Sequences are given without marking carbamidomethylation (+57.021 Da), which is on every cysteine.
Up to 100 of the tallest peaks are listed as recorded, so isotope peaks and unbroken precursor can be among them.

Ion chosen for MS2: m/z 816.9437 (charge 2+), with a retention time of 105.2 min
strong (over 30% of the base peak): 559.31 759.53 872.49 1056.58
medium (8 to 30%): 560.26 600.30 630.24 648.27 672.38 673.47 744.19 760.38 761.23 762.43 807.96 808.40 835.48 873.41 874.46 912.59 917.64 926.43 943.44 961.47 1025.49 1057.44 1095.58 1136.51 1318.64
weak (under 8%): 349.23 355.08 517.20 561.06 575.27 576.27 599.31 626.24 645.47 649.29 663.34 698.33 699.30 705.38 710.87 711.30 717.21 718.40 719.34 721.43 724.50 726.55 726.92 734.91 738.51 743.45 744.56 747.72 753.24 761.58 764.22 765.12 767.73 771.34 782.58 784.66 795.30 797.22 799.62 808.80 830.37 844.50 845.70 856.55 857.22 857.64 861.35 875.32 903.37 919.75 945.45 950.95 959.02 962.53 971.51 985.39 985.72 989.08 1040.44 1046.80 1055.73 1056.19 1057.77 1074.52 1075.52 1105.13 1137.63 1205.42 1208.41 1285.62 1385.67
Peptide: NTVSDMIISIPITTK
Match probability: 0.99
Calculated mass: 1631.8804 Da
Error: -4.6 ppm
Matched intensity: 46%
Protein: Calx-beta domain-containing protein (AB1Y20_022527, A0AB34JHG7)
Organism: Prymnesium parvum
Observed mass: 1631.873 Da
Fragment ions:
y(5) 559.31
y(7) 759.53
b(10)-H2O 1056.58
y(8) 872.49
y(6) 672.38
precursor-H2O²⁺ 807.96
b(9) 961.47
y(5) iso1 560.26
y(7) iso1 760.38
b(8) 874.46
b(6)-H2O 630.24
b(6) 648.27
b(9)-H2O 943.44
y(8) iso1 873.41
y(12) 1318.64
y(6) iso1 673.47
b(10) 1074.52
y(3) 349.23
b(9) iso1 962.53
b(13) 1385.67
b(6) iso1 649.29
b(8) iso1 875.32
b(5) 517.20
b(10) iso1 1075.52

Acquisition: Species sampled: Prymnesium parvum. Experimental condition: strain: 12B1; material: lyophilized cell pellet; extract: tryptic peptides (urea/SDS lysate). The enzyme used for digestion was trypsin. Note that the data were acquired on Orbitrap Fusion with CID fragmentation. Fragments were measured at unit resolution, so match them within 0.5 m/z.